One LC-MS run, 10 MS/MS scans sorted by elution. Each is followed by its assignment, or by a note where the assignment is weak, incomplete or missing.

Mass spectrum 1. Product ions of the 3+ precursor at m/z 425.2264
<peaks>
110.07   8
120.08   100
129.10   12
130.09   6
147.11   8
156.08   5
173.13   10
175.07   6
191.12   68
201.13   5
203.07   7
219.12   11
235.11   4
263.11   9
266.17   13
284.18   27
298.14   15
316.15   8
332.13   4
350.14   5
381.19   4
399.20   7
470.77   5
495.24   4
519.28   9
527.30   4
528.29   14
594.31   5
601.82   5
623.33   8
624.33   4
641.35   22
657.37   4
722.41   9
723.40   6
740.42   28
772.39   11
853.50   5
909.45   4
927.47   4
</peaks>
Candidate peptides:
* AFDSIVNKDHK (confident)
Theoretical neutral mass: 1272.6463 Da; Mass error: +8.7 ppm; Source protein: Dedicator of cytokinesis protein 8 (DOCK8, Q8NF50); Protein positions: 1778-1788; Neutral mass: 1272.657 Da
Annotation:
120.08 → immonium F
191.12 → a2
740.42 → y6
284.18 → y2
641.35 → y5
298.14 → DSI-H2O internal
528.29 → y9^2
266.17 → y2-H2O
129.10 → y1-H2O
219.12 → b2
173.13 → SI-CO internal
722.41 → y6-H2O
263.11 → FD internal
519.28 → y9-H2O^2
316.15 → DSI internal
147.11 → y1
110.07 → immonium H
623.33 → y5-H2O
203.07 → DS internal
399.20 → y3
130.09 → y1-NH3
175.07 → DS-CO internal
350.14 → FDS internal
470.77 → y8^2
601.82 → y10^2
853.50 → y7
201.13 → SI internal
527.30 → y4
332.13 → FDS-H2O internal
235.11 → FD-CO internal
381.19 → y3-H2O
495.24 → NKDH internal

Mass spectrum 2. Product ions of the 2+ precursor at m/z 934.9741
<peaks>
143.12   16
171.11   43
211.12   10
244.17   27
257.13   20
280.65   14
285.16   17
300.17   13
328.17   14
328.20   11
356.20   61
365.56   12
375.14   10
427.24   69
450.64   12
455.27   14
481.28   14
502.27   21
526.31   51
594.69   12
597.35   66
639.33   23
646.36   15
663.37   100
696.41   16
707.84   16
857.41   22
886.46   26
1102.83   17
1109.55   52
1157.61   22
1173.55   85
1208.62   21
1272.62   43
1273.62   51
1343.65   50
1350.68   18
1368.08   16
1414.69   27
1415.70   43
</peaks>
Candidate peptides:
* AVVGGAAAVSTQAM(ox)HNGSPK (fairly confident)
Theoretical neutral mass: 1867.9210 Da; Mass error: +6.7 ppm; Source protein: Leucine-rich repeat and calponin homology domain-containing protein 4 (LRCH4, O75427); Protein positions: 440-459; Neutral mass: 1867.934 Da
Annotation:
1173.55 → y11
597.35 → b8
1109.55 → y11-CH4SO
1273.62 → y12 iso1
526.31 → b7
1343.65 → y13
171.11 → b2
1272.62 → y12
1415.70 → y14 iso1
244.17 → y2
1414.69 → y14
639.33 → y6
857.41 → y8
502.27 → y5
1208.62 → y12-CH4SO
257.13 → GGAA internal
1350.68 → b15-NH3
285.16 → VGGA internal
696.41 → b9
143.12 → a2
707.84 → y14^2
455.27 → b6

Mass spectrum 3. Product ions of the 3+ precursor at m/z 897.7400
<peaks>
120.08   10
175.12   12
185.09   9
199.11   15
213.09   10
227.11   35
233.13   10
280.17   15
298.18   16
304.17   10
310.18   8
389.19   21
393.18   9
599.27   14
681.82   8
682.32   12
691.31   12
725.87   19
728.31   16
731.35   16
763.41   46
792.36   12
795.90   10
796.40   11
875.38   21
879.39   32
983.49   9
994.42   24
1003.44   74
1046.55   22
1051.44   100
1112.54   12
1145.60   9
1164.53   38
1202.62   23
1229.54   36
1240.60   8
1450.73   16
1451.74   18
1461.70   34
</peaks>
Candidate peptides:
* GEFHQEFQPEPSLLGDSTNSGEER selected as M+1 (fairly confident)
Theoretical neutral mass: 2689.1892 Da; Source protein: Leucine-rich repeat and calponin homology domain-containing protein 1 (LRCH1, Q9Y2L9); Protein positions: 374-397; Neutral mass: 2690.198 Da (M+1 peak)
Annotation:
1051.44 → y10
1003.44 → b8
1164.53 → y11
1229.54 → b10
227.11 → PE internal
1461.70 → y14
879.39 → y8
994.42 → y9
875.38 → b7
731.35 → y14^2
728.31 → b6
298.18 → PSL internal
280.17 → PSL-H2O internal
199.11 → PE-CO internal
599.27 → b5
792.36 → y7
691.31 → y6
175.12 → y1
120.08 → immonium F
304.17 → y2
185.09 → PS internal

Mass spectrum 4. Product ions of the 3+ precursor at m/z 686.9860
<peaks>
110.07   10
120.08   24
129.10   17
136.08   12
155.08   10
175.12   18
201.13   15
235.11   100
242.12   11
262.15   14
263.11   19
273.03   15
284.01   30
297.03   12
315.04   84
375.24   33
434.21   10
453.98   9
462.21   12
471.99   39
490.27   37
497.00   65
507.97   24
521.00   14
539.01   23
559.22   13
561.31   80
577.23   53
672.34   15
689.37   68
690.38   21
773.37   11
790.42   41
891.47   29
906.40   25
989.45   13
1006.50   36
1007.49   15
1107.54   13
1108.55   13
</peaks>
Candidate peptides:
* DFPGSGYDLTDTTQADLSR (confident)
Theoretical neutral mass: 2057.9178 Da; Mass error: +8.9 ppm; Source protein: Leucine-rich repeat and calponin homology domain-containing protein 2 (LRCH2, Q5VUJ6); Protein positions: 102-120; Neutral mass: 2057.936 Da
Annotation:
235.11 → a2
561.31 → y5
689.37 → y6
577.23 → PGSGYD internal
790.42 → y7
490.27 → y4
1006.50 → y9
375.24 → y3
891.47 → y8
120.08 → immonium F
263.11 → b2
175.12 → y1
672.34 → y6-NH3
201.13 → LS internal
262.15 → y2
1108.55 → y10 iso1
1107.54 → y10
136.08 → immonium Y
462.21 → PGSGY internal
242.12 → PGS internal
155.08 → PG internal

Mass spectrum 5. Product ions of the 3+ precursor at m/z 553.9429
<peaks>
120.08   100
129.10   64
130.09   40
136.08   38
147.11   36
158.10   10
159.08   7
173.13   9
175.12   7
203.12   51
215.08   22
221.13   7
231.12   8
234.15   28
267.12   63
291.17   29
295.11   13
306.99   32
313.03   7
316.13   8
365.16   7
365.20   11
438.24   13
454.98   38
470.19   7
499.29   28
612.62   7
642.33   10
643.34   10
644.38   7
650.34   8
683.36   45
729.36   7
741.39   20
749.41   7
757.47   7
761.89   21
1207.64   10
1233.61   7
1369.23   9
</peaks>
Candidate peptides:
* M(ox)FGTYFRVGFFGSK (confident)
Theoretical neutral mass: 1658.7915 Da; Mass error: +9.2 ppm; Source protein: Dedicator of cytokinesis protein 8 (DOCK8, Q8NF50); Protein positions: 1790-1803; Neutral mass: 1658.807 Da
Annotation:
120.08 → immonium F
129.10 → y1-H2O
267.12 → a2
683.36 → y12^2
130.09 → y1-NH3
136.08 → immonium Y
147.11 → y1
291.17 → y3
234.15 → y2
741.39 → y7
295.11 → b2
438.24 → y4
1207.64 → y10
642.33 → y6
231.12 → b2-CH4SO
159.08 → GT internal

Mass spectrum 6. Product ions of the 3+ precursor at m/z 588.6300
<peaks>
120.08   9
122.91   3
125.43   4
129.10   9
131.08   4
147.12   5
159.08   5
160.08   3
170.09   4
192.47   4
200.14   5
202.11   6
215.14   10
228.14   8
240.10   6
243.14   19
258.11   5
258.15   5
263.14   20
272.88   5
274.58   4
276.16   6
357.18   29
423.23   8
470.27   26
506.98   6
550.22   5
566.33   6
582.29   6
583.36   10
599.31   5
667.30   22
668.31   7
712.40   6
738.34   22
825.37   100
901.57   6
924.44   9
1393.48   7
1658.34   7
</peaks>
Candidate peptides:
* LENLLQ(deam)QVSAEDFEK (fairly confident)
Theoretical neutral mass: 1762.8625 Da; Mass error: +3.2 ppm; Source protein: Dedicator of cytokinesis protein 8 (DOCK8, Q8NF50); Protein positions: 210-224; Neutral mass: 1762.868 Da
Annotation:
825.37 → y7
357.18 → b3
470.27 → b4
738.34 → y6
667.30 → y5
243.14 → b2
583.36 → b5
215.14 → a2
924.44 → y8
129.10 → y1-H2O
120.08 → immonium F
228.14 → NL internal
423.23 → y3
712.40 → b6
566.33 → b5-NH3
276.16 → y2
200.14 → NL-CO internal
258.11 → Q(deam)Q internal
258.15 → y2-H2O
147.12 → y1
159.08 → SA internal
131.08 → SA-CO internal

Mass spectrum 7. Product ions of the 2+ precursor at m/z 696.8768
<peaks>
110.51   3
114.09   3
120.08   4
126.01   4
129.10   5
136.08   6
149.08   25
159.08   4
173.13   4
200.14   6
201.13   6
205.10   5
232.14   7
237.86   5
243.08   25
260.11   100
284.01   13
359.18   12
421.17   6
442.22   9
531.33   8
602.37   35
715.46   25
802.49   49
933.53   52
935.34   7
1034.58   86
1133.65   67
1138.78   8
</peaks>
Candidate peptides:
* MQVTMSLASLVGR (confident)
Theoretical neutral mass: 1391.7265 Da; Mass error: +9.0 ppm; Source protein: Dedicator of cytokinesis protein 8 (DOCK8, Q8NF50); Protein positions: 1549-1561; Neutral mass: 1391.739 Da
Annotation:
260.11 → b2
1034.58 → y10
1133.65 → y11
933.53 → y9
802.49 → y8
602.37 → y6
715.46 → y7
243.08 → b2-NH3
359.18 → b3
442.22 → b4-H2O
531.33 → y5
232.14 → y2
201.13 → VT internal
173.13 → VT-CO internal

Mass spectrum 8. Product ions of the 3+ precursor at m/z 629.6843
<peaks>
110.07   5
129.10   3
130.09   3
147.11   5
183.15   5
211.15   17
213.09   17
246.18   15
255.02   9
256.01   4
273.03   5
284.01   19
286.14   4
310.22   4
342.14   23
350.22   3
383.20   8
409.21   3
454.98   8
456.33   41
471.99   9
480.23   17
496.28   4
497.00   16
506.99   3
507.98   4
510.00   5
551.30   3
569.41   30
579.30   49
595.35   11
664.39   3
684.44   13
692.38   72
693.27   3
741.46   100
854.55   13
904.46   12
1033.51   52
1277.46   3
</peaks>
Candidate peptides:
* N(deam)NLHVLPDELGDLPLVK (leaning)
* NN(deam)LHVLPDELGDLPLVK (doubtful)
Localization is not certain.
Source protein: Leucine-rich repeat and calponin homology domain-containing protein 2 (LRCH2, Q5VUJ6); Protein positions: 235-251; Neutral mass: 1886.031 Da
Annotation (first sequence):
741.46 → y7
692.38 → b6
1033.51 → b9
579.30 → b5
456.33 → y4
569.41 → y5
342.14 → PDE internal
480.23 → b4
213.09 → PD internal
211.15 → LP internal
246.18 → y2
854.55 → y8
684.44 → y6
904.46 → b8
383.20 → GDLP internal
147.11 → y1
183.15 → LP-CO internal
110.07 → immonium H
310.22 → VLP internal
286.14 → LGD internal
551.30 → a5
130.09 → y1-NH3
350.22 → LHV internal
129.10 → y1-H2O
664.39 → a6

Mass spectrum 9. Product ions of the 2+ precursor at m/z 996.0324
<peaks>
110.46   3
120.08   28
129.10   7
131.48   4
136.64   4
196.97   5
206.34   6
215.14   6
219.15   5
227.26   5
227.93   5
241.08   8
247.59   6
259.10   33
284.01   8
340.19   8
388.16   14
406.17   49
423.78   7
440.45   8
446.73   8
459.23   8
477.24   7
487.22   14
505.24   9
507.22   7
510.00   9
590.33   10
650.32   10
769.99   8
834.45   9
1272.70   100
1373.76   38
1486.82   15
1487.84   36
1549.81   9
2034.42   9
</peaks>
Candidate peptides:
* EEFVLTPIEVAIEDMKK (fairly confident)
Theoretical neutral mass: 1990.0333 Da; Mass error: +8.5 ppm; Source protein: Dedicator of cytokinesis protein 8 (DOCK8, Q8NF50); Protein positions: 1938-1954; Neutral mass: 1990.050 Da
Annotation:
1272.70 → y11
406.17 → b3
1373.76 → y12
259.10 → b2
120.08 → immonium F
1486.82 → y13
487.22 → b4-H2O
388.16 → b3-H2O
650.32 → y5
505.24 → b4
834.45 → y7
241.08 → b2-H2O
340.19 → PIE internal
129.10 → y1-H2O
477.24 → a4
215.14 → LT internal

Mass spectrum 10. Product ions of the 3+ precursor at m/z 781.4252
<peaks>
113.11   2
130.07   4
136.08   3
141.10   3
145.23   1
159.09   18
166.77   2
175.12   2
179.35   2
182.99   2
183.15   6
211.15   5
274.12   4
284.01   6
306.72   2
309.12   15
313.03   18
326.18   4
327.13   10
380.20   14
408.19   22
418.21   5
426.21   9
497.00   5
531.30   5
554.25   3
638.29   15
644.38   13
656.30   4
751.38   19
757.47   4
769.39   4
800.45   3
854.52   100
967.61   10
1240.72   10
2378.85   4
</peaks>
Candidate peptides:
* (pyro)-QGASVETLLGYSWLPILLNER (fairly confident)
Theoretical neutral mass: 2341.2318 Da; Mass error: +9.4 ppm; Source protein: Dedicator of cytokinesis protein 8 (DOCK8, Q8NF50); Protein positions: 658-678; Neutral mass: 2341.254 Da
Annotation:
854.52 → y7
408.19 → b5-H2O
751.38 → b8-H2O
159.09 → immonium W
638.29 → b7-H2O
309.12 → b4-H2O
644.38 → y5
1240.72 → y10
967.61 → y8
327.13 → b4
426.21 → b5
183.15 → LP-CO internal
418.21 → y3
531.30 → y4
211.15 → LP internal
769.39 → b8
757.47 → y6
274.12 → SW internal
656.30 → b7
136.08 → immonium Y
175.12 → y1

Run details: Species sampled: Homo sapiens. Cleavage enzyme: trypsin. The experiment used HCD for fragmentation.